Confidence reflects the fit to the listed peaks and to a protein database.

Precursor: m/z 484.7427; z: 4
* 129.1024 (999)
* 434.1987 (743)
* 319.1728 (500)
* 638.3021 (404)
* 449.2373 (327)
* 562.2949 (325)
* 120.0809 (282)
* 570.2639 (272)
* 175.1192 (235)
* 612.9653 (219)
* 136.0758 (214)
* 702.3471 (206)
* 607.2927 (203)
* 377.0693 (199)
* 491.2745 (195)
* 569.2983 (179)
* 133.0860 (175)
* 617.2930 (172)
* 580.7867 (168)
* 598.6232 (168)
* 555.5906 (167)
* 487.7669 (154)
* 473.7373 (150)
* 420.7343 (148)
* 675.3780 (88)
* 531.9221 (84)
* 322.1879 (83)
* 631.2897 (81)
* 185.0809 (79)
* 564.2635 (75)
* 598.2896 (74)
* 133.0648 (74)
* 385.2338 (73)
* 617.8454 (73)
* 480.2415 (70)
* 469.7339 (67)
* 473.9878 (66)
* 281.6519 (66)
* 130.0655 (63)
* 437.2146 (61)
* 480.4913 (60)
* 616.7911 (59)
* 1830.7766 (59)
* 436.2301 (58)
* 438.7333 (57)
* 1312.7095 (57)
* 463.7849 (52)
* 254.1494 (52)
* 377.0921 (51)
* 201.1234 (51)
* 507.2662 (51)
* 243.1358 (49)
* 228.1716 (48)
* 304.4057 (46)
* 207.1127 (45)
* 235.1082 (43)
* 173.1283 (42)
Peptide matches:
- VKDFATVYVEAIKDSGR with a calcium ion in place of two protons (+37.947 Da) (unlocalised) [90%]
Protein match: Apolipoprotein A-I (APOA1, P15497); Residues: 34-50; Protein's organism: Bos taurus; Measured neutral mass: 1934.942 Da
Assignments:
* 129.1024 (999) <?>
* 434.1987 (743) <y4>
* 319.1728 (500) <y3>
* 638.3021 (404) <?>
* 449.2373 (327) <?>
* 562.2949 (325) <y5>
* 120.0809 (282) <F immonium>
* 570.2639 (272) <y15^3>
* 175.1192 (235) <y1>
* 612.9653 (219) <y16^3>
* 136.0758 (214) <Y immonium>
* 702.3471 (206) <?>
* 607.2927 (203) <?>
* 377.0693 (199) <?>
* 491.2745 (195) <?>
* 569.2983 (179) <y10^2>
* 133.0860 (175) <?>
* 617.2930 (172) <?>
* 580.7867 (168) <?>
* 598.6232 (168) <?>
* 555.5906 (167) <?>
* 487.7669 (154) <y9^2>
* 473.7373 (150) <?>
* 420.7343 (148) <?>
* 675.3780 (88) <y6>
* 531.9221 (84) <?>
* 322.1879 (83) <?>
* 631.2897 (81) <b11^2>
* 185.0809 (79) <?>
* 564.2635 (75) <?>
* 598.2896 (74) <?>
* 133.0648 (74) <?>
* 385.2338 (73) <?>
* 617.8454 (73) <?>
* 480.2415 (70) <parent-H2O^4>
* 469.7339 (67) <?>
* 473.9878 (66) <?>
* 281.6519 (66) <y5^2>
* 130.0655 (63) <?>
* 437.2146 (61) <?>
* 480.4913 (60) <parent-NH3^4>
* 616.7911 (59) <?>
* 1830.7766 (59) <?>
* 436.2301 (58) <?>
* 438.7333 (57) <?>
* 1312.7095 (57) <?>
* 463.7849 (52) <?>
* 254.1494 (52) <?>
* 377.0921 (51) <?>
* 201.1234 (51) <?>
* 507.2662 (51) <?>
* 243.1358 (49) <?>
* 228.1716 (48) <b2>
* 304.4057 (46) <?>
* 207.1127 (45) <?>
* 235.1082 (43) <?>
* 173.1283 (42) <?>

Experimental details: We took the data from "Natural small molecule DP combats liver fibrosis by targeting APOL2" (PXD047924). The sample was taken from Homo sapiens. Sample conditions: strain: LX-2; material: hepatic stellate cell lysate (in vitro labeling); comparison: 20 µM DP-PT probe versus 20 µM DP-PT probe plus 100 µM DP. Protease: trypsin. Mass spectrometer: Q Exactive. Fragmentation method: HCD.